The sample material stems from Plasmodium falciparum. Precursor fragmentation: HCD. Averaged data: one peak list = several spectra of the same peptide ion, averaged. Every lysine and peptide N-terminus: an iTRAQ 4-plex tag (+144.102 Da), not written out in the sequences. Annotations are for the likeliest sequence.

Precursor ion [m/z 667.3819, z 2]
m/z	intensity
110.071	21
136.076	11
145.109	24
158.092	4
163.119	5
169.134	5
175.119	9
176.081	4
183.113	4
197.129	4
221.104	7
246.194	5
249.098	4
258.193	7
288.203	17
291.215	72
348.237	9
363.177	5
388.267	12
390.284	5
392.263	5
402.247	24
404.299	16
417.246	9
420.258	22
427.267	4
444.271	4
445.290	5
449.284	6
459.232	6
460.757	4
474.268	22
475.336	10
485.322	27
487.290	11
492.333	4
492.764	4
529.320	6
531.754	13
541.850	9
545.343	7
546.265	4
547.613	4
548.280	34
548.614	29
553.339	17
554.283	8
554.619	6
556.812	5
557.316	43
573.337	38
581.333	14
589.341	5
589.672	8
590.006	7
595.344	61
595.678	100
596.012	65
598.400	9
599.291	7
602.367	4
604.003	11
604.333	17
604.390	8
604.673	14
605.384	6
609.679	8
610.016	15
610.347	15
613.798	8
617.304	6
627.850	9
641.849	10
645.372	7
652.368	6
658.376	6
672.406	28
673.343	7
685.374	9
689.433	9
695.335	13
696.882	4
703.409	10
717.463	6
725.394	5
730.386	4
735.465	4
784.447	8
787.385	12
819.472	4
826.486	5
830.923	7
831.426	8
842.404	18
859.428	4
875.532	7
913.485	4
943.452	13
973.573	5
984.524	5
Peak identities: 291.215 [y1], 404.299 [y2], 475.336 [y3], 717.463 [y5], 875.532 [y7], 459.232 [b3], 546.265 [b4], 617.304 [b5], 730.386 [b6], 859.428 [b7], 599.291 [b5-18], 842.404 [b7-17], 831.426 [a7], 658.376 [p-18^2], 145.109 [intact tag]
Assignment: NAESAIEALK
Est. probability: 0.90
Modifications: only the fixed ones | Calculated mass: 1332.7493 Da | Share of listed intensity explained: 16% | Bonds covered: 7 of 9